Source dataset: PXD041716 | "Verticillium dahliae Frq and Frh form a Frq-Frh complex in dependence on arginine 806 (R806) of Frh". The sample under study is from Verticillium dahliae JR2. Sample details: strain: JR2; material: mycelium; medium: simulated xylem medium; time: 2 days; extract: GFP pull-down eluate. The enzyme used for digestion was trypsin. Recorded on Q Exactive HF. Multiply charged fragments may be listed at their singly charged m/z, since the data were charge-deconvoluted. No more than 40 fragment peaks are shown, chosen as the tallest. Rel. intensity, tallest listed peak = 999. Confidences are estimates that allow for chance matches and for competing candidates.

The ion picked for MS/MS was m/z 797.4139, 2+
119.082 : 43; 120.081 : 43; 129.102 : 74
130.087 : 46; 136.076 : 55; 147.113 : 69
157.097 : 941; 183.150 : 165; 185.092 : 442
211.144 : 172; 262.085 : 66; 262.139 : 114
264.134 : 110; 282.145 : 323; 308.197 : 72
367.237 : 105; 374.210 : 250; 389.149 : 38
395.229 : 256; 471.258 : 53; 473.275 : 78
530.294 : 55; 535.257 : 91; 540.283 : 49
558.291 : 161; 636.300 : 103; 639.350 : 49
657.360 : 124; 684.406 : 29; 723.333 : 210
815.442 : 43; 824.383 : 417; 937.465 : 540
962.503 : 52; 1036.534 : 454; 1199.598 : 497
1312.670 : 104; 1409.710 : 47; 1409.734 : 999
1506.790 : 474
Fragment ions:
147.113	y_1
262.139	y_2
535.257	y_4
636.300	y_5
723.333	y_6
824.383	y_7
937.465	y_8
1036.534	y_9
1199.598	y_10
1312.670	y_11
1409.734	y_12
1506.790	y_13
185.092	b_2
282.145	b_3
395.229	b_4
558.291	b_5
657.360	b_6
129.102	y_1-18
130.087	y_1-17
264.134	b_3-18
540.283	b_5-18
639.350	b_6-18
157.097	a_2
367.237	a_4
530.294	a_5
183.150	internal PL-28
211.144	internal PL
262.085	internal TC[Carbamidomethyl]
308.197	internal PPL
374.210	internal PLY
389.149	internal C[Carbamidomethyl]LD
471.258	internal PPLY
473.275	internal PLYV
136.076	immonium Y
Candidates, best first:
1. SPPLYVLTSTC[Carbamidomethyl]LDK: almost certain, 99%
Elemental formula: C71H116N16O23S
Theoretical neutral mass: 1592.8120 Da
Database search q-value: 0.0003
From protein: Eukaryotic translation initiation factor 2 subunit alpha (BJF96_g7903, A0A2J8BVP1)
Protein positions: 227-240
Taxon: Verticillium dahliae
Measured neutral mass: 1592.813 Da